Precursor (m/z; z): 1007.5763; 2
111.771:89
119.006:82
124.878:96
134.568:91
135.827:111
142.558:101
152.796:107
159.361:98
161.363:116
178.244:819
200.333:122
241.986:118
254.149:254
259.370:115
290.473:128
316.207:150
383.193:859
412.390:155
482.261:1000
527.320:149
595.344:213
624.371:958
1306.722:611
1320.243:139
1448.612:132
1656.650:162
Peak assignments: b2 = 254.149, b3 = 383.193, b4 = 482.261, y5 = 527.320, b5 = 595.344, y6 = 624.371, y12 = 1306.722
Sequence: (+26.02)-LNEVLLPIIEETPPPSVK
P(correct): 40%
Observed mass: 2013.138 Da

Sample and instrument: The sample comes from Prevotella intermedia ATCC 25611 = DSM 20706. Sample details: strain: ATCC 25611. Peptides were produced with trypsin as the protease. The mass spectrometer used for acquisition was Orbitrap Fusion Lumos.